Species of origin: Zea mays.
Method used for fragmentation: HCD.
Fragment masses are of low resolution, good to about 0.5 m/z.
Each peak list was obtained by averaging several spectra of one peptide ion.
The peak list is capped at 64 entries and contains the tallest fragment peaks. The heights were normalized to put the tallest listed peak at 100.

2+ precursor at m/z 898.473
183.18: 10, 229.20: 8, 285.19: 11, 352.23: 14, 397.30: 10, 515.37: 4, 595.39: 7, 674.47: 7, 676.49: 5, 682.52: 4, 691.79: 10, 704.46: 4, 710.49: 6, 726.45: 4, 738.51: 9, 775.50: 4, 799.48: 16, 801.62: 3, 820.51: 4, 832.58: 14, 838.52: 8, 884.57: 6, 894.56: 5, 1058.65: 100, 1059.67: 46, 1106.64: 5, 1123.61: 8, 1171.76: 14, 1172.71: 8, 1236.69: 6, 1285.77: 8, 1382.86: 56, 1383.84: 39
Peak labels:
- y5, 674.47
- y6 +T, 775.50
- y7 +G, 832.58
- y9 +PE, 1058.65
- y10 +L, 1171.76
- y11 +N, 1285.77
- y12 +P, 1382.86
- y12++, 691.79
- b6, 738.51
- b3-NH3, 397.30
- a6, 710.49
- y9 M+1, 1059.67
- y10 M+1, 1172.71
- y12 M+1, 1383.84
Call: WNLPNLPEGTEVWIK
P(correct): 0.99
Molecular formula: C85H126N20O23; Explained intensity: 72%; Stretches of unproven order: W1-L3, P7-E8, E11-K15